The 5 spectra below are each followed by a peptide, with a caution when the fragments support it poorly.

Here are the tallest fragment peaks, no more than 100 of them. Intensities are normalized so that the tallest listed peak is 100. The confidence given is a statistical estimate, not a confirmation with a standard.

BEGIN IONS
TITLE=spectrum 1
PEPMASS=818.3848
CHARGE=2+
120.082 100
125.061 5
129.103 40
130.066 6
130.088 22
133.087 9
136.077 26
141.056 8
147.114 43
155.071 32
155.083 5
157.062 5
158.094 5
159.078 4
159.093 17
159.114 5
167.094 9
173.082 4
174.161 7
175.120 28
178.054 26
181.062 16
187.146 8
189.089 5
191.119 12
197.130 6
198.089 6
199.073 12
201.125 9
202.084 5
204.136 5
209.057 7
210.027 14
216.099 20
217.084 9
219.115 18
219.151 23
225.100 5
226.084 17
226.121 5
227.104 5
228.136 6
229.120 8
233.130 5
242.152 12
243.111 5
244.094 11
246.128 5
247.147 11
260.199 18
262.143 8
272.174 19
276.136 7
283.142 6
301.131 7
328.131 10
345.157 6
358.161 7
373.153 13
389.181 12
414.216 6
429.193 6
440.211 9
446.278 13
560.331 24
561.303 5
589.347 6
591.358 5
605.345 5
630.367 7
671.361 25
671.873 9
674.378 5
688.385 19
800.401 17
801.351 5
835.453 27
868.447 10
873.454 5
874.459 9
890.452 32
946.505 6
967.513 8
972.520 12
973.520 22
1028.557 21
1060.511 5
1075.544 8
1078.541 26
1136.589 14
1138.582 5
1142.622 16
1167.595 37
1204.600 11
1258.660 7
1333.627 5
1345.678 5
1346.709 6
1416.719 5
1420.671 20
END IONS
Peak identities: 120.082 is immonium F, 158.094 is y1-NH3+, 175.120 is y1+, 198.089 is b2-H2O+, 199.073 is b2-NH3+, 216.099 is b2+, 272.174 is y2+, 589.347 is y5+, 946.505 is y8+, 1075.544 is y9+, 1204.600 is y10+, 1333.627 is y11+, 1420.671 is y12+
Proposed peptide: SQSEEEEEVFGIPR
Chance of being right: 85%
Not ruled out: something unlisted, probability 15%
Error: +7.7 ppm
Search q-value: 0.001
Source protein: EF-hand calcium-binding domain-containing protein 4B (CRACR2A, Q9BSW2)
Order not shown by the fragments: S1-Q2, E7-V9, F10-I12

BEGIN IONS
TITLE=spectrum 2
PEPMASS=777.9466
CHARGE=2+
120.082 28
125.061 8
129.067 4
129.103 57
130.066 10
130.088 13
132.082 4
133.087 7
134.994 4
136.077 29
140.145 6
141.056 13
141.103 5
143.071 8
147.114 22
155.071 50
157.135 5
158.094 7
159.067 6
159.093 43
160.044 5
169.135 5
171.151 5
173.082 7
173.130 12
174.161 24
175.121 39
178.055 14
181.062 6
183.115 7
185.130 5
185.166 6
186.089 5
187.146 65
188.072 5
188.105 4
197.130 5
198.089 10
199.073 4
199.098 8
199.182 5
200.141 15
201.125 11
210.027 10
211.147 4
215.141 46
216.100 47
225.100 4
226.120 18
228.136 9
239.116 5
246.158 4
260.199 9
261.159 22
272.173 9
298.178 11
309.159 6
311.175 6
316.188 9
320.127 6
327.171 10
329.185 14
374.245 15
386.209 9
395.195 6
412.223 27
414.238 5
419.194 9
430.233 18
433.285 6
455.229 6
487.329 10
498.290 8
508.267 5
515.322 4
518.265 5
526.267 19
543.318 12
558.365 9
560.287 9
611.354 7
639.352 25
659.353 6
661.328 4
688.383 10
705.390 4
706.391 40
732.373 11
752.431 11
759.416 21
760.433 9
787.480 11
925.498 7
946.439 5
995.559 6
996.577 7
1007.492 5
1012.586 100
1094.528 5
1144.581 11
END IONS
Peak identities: 129.103 is y1-H2O+, 130.088 is y1-NH3+, 147.114 is y1+, 187.146 is a2+, 197.130 is b2-H2O+, 215.141 is b2+, 261.159 is y2+, 298.178 is b3-H2O+, 309.159 is internal PQT-H2O, 311.175 is internal LTN-H2O, 316.188 is b3+, 327.171 is internal PQT, 329.185 is internal LTN, 374.245 is y3+, 412.223 is b4-H2O+, 414.238 is internal TQAL, 430.233 is b4+, 455.229 is internal PQTQ, 487.329 is y4+, 515.322 is a5+, 526.267 is internal PQTQA, 543.318 is b5+, 558.365 is y5+, 611.354 is y11-H2O++, 639.352 is internal PQTQAL, 787.480 is y7+, 995.559 is y9-NH3+, 1012.586 is y9+
Proposed peptide: TLTNIPQTQALLNK
Chance of being right: 99%
Error: +0.6 ppm
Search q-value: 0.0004
Source protein: Protein transport protein Sec24B (SEC24B, O95487)
Order not shown by the fragments: T1-L2, P6-Q7, T8-Q9

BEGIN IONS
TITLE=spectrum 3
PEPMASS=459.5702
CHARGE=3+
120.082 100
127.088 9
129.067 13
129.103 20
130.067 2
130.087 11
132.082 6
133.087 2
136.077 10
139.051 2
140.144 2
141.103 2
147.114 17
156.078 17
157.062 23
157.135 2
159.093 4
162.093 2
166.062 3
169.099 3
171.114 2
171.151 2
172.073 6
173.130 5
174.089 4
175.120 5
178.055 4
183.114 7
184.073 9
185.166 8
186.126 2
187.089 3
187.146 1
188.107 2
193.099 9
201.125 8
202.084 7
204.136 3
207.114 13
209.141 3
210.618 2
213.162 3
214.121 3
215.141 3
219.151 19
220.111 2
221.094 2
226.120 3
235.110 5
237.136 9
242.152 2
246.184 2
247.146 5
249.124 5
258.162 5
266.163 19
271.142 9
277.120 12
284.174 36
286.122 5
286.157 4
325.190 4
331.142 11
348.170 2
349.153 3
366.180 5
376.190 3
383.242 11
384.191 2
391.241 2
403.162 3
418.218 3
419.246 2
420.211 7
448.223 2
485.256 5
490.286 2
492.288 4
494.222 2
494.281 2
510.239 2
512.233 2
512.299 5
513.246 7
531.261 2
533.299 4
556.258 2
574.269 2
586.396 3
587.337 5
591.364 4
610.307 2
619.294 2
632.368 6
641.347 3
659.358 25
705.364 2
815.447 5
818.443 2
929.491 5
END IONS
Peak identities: 120.082 is immonium F, 129.103 is y1-H2O+, 130.087 is y1-NH3+, 147.114 is y1+, 174.089 is a2+, 184.073 is b2-H2O+, 202.084 is b2+, 266.163 is y2-H2O+, 271.142 is internal VNG, 284.174 is y2+, 331.142 is b3-H2O+, 348.170 is internal EVH-H2O, 349.153 is b3+, 366.180 is internal EVH, 376.190 is internal VFE, 383.242 is y3+, 448.223 is b4+, 513.246 is internal FEVH, 619.294 is b6+, 641.347 is y5-H2O+, 659.358 is y5+, 815.447 is y7+, 929.491 is y8+
Proposed peptide: (cam)-GSFVNGVFEVHK
Chance of being right: 70%
Not ruled out: something unlisted, probability 30%

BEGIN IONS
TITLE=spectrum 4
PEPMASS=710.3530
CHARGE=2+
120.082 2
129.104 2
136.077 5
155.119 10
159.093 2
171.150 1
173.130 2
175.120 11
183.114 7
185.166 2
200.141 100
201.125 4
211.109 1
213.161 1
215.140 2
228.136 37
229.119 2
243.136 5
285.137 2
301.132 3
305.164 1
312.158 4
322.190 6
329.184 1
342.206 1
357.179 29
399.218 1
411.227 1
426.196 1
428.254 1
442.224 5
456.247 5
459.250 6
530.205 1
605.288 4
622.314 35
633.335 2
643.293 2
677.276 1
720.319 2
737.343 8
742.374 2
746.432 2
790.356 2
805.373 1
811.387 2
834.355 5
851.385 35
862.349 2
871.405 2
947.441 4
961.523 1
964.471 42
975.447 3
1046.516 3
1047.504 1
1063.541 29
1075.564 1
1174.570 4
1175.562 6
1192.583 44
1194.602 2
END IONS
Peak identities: 120.082 is immonium F, 136.077 is immonium Y, 175.120 is y1+, 185.166 is internal VI-CO, 200.141 is a2+, 201.125 is internal EV-CO, 211.109 is internal EV-H2O, 213.161 is internal VI, 215.140 is internal LE-CO, 228.136 is b2+, 229.119 is internal EV, 243.136 is internal LE, 285.137 is internal HF, 301.132 is internal YH, 305.164 is y2-NH3+, 322.190 is y2+, 329.184 is a3+, 342.206 is internal LEV, 357.179 is b3+, 426.196 is y6++, 428.254 is a4+, 442.224 is y3-NH3+, 456.247 is b4+, 459.250 is y3+, 530.205 is internal NDYH, 605.288 is y4-NH3+, 622.314 is y4+, 720.319 is y5-NH3+, 737.343 is y5+, 834.355 is y6-NH3+, 851.385 is y6+, 947.441 is y7-NH3+, 964.471 is y7+, 1046.516 is y8-NH3+, 1063.541 is y8+, 1174.570 is y9-H2O+, 1175.562 is y9-NH3+, 1192.583 is y9+
Proposed peptide: (cam)-GLEVINDYHFR
Chance of being right: 70%
Not ruled out: something unlisted, probability 30%

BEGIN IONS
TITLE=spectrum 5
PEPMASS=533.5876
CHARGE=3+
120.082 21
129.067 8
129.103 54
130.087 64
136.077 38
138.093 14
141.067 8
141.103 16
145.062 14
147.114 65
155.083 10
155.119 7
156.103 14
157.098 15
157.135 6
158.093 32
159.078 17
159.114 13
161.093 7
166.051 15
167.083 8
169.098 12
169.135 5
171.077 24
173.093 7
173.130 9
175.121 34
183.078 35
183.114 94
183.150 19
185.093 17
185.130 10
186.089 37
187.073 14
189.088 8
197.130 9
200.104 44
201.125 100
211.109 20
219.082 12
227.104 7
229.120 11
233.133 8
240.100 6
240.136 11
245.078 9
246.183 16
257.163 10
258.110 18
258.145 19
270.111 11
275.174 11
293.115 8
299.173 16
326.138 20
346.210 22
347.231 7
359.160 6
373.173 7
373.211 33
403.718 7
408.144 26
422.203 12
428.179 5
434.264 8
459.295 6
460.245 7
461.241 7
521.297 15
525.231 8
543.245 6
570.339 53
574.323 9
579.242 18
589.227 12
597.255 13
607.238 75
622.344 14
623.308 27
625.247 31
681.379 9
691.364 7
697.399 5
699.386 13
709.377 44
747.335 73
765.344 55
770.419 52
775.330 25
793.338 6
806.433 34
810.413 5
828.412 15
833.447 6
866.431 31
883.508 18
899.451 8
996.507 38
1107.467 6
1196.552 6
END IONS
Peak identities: 129.103 is y1-H2O+, 130.087 is y1-NH3+, 147.114 is y1+, 201.125 is a2+, 211.109 is b2-H2O+, 229.120 is b2+, 246.183 is y2+, 347.231 is y3+, 373.173 is internal PSTS, 403.718 is y8++, 434.264 is y4+, 521.297 is y5+, 597.255 is a6+, 607.238 is b6-H2O+, 622.344 is y6+, 625.247 is b6+, 691.364 is y7-H2O+, 709.377 is y7+, 765.344 is a8+, 775.330 is b8-H2O+, 793.338 is b8+, 806.433 is y8+
Proposed peptide: EVDATSPAPSTSSTVK and a sodium ion in place of a proton (+21.982 Da), position not fixed by the fragments
Chance of being right: 90%
Source protein: Gamma-interferon-inducible protein 16 (IFI16, Q16666)

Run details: Source organism: Homo sapiens. Proteins were cut into peptides with trypsin. These spectra were measured on Q Exactive. Charge deconvolution was applied to those fragments whose charge was readable.